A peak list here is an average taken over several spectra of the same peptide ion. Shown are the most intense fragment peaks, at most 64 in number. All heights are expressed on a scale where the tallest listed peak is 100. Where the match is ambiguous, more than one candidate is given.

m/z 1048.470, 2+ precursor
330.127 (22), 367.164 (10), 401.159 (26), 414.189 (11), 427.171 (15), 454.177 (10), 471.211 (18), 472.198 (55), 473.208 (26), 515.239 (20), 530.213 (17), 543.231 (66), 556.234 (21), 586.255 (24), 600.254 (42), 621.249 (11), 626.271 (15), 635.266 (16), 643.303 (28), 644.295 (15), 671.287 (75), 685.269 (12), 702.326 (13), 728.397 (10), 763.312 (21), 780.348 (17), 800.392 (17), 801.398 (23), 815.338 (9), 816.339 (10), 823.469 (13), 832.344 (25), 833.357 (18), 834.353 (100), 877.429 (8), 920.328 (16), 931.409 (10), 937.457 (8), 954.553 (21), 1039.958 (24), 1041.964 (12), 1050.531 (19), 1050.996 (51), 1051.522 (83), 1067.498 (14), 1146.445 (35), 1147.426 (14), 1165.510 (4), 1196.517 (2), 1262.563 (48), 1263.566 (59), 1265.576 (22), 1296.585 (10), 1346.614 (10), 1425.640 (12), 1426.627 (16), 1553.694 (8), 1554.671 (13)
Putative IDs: {"AEEAAAGAYPSFVFEDYMK": 0.99}
Intensity explained: 56% | Bond coverage: 12 of 18 | Residues whose order the peaks leave open: A1-E3, S11-F12, D16-K19
Ions assigned: 556.234 is y4+ | 685.269 is y5+ | 832.344 is y6+ | 1262.563 is y10+ | 1425.640 is y11+ | 1553.694 is y13+ | 330.127 is b3+ | 401.159 is b4+ | 472.198 is b5+ | 543.231 is b6+ | 600.254 is b7+ | 671.287 is b8+ | 834.353 is b9+ | 931.409 is b10+ | 1165.510 is b12+ | 815.338 is y6-NH3+ | 454.177 is b5-H2O+ | 816.339 is b9-H2O+ | 515.239 is a6+ | 643.303 is a8+ | 1039.958 is precursor-NH3++ | 473.208 is b5+ M+1 | 644.295 is a8+ M+1 | 833.357 is y6+ M+1 | 1263.566 is y10+ M+1 | 1426.627 is y11+ M+1

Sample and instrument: Species of origin: Zea mays. Fragmentation technique: CID.